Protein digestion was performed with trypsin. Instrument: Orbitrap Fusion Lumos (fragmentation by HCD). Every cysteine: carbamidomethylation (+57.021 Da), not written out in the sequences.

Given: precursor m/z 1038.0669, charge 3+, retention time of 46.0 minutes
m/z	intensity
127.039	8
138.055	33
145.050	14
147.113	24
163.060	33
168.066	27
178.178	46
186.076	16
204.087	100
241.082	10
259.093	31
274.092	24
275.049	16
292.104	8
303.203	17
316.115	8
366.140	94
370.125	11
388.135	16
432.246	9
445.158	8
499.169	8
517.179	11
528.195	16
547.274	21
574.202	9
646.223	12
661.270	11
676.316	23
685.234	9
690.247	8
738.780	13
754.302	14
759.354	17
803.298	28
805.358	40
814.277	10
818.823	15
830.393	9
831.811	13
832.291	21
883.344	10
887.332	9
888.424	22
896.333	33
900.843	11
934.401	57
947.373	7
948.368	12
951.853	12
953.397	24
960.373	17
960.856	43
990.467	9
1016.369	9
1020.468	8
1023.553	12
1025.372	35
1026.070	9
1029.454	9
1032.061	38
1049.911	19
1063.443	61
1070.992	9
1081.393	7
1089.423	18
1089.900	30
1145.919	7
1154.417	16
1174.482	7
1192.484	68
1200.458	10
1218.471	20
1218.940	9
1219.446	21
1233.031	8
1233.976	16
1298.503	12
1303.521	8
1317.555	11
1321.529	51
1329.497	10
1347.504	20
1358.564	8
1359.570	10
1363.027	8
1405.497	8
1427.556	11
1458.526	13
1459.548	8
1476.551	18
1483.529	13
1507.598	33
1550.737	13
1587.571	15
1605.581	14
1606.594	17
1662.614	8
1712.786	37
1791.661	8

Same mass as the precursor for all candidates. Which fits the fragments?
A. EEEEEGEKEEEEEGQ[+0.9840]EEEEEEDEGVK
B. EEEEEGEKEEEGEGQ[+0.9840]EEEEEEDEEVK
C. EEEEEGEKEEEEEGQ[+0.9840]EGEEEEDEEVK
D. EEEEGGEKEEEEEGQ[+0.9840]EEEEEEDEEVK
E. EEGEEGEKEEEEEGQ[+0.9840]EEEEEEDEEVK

Best fit: A
Matched ions (b and y): 42 for A, 16 for B, 31 for C, 9 for D and 7 for E.

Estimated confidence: high
Matched peaks:
mz,ion
1192.484,y10
1063.443,y9
934.401,y8
1321.529,y11
960.856,b16++
805.358,y7
1032.061,prec-H2O+++
1025.372,b17++
896.333,b15++
1507.598,y13
259.093,b2
1089.900,b18++
803.298,b13++
147.113,y1
676.316,y6
1219.446,b20++ isotope
832.291,b7
547.274,y5
1347.504,b11
1218.471,b10
1089.423,b9
1476.551,b12
960.373,b8
303.203,y3
1606.594,b13 isotope
1154.417,b19++
388.135,b3
818.823,y14++
1587.571,b13-H2O
1605.581,b13
754.302,y13++
1483.529,b25++
738.780,b12++
831.811,b14++
951.853,b16-H2O++
1298.503,y22++
646.223,b5
517.179,b4
370.125,b3-H2O
661.270,y11++
1427.556,y24++
814.277,b7-H2O
1329.497,b11-H2O
883.344,y15++
241.082,b2-H2O
1200.458,b10-H2O
432.246,y4
685.234,b6-H2O
887.332,b15-H2O++
1218.940,b20++
1016.369,b17-H2O++
1662.614,b14
1303.521,y11-H2O
445.158,int. EEEG
499.169,b4-H2O
1405.497,b23++
1791.661,b15
316.115,int. EEG
1363.027,y23++
1081.393,b18-NH3++
1174.482,y10-H2O